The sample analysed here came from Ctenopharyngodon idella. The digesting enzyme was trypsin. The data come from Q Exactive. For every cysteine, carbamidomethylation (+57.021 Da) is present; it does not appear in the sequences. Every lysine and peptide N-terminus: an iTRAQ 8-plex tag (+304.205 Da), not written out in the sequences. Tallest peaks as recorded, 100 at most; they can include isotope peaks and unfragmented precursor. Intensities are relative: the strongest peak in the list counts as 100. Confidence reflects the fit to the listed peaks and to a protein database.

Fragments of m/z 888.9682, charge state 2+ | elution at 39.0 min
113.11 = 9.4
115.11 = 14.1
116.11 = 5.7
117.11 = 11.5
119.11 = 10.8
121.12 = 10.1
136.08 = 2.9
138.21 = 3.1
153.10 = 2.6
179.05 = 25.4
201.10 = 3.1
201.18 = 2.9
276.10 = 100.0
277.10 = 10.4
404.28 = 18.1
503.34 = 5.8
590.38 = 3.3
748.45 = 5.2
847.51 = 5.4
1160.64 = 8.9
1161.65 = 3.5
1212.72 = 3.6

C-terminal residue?
The residue is cysteine (C).

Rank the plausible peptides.
VVSTGVQQGIPMPC
Confidence: 0.99

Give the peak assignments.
[(179.05, "y1+"), (276.10, "y2+"), (404.28, "b1+"), (503.34, "b2+"), (590.38, "b3+"), (748.45, "b5+"), (847.51, "b6+"), (1160.64, "b9+"), (113.11, "tag reporter"), (115.11, "tag reporter"), (116.11, "tag reporter"), (117.11, "tag reporter"), (119.11, "tag reporter"), (121.12, "tag reporter"), (277.10, "y2+ iso1"), (1161.65, "b9+ iso1")]

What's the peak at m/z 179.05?
That peak, m/z 179.05, is y1+: the last residue (C), charge 1+.

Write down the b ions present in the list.
b1, b2, b3, b5, b6 and b9.

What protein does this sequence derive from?
6-phosphogluconate dehydrogenase, decarboxylating (6GPD, A0A140ZY65), residues 215 to 228.